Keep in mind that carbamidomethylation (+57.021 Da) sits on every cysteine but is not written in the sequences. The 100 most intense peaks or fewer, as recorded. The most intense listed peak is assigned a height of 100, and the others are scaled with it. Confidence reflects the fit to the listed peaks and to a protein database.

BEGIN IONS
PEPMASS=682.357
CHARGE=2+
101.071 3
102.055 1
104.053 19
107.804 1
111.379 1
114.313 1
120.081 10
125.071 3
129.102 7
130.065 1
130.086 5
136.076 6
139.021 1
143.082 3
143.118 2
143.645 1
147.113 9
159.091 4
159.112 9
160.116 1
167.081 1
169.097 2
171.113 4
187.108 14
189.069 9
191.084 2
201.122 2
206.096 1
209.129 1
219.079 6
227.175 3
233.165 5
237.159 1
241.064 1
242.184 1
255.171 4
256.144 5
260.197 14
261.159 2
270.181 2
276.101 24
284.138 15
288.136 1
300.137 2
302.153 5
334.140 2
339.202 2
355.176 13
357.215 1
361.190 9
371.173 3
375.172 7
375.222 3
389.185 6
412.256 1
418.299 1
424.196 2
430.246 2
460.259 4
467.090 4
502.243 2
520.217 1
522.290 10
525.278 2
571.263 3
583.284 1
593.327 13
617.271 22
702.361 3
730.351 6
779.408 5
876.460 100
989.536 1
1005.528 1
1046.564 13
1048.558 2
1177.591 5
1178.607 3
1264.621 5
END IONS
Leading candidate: VSMGLPWAFDLK [confident, 99%]
Mods: none
Molecular formula: C65H98N14O16S
Cleavages seen: 11 of 11
Fragment annotation: 104.053 Imm-M, 120.081 Imm-F, 129.102 y1-H2O, 130.086 y1-NH3, 143.118 int GL-CO, 147.113 y1, 159.091 Imm-W, 159.112 a2, 160.116 a2+i, 169.097 b2-H2O, 171.113 int GL, 187.108 b2, 189.069 int MG, 191.084 int SM-CO, 219.079 int SM, 242.184 y2-H2O, 256.144 int PW-CO, 260.197 y2, 276.101 int SMG, 284.138 int PW, 300.137 b3-H2O, 302.153 int MGL, 334.140 int AFD, 355.176 int PWA, 357.215 y3-H2O, 375.172 b4, 375.222 y3, 389.185 int SMGL, 502.243 int PWAF, 520.217 int WAFD, 522.290 y4, 593.327 y5, 617.271 int PWAFD, 730.351 int PWAFDL, 779.408 y6, 876.460 y7, 989.536 y8, 1046.564 y9, 1177.591 y10, 1264.621 y11

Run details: Sample species: Danio rerio. Sample details: material: larval heads. The digestion used trypsin. Mass spectrometer used: Q Exactive. Fragment m/z values are singly charged equivalents where a charge could be assigned, and as recorded otherwise.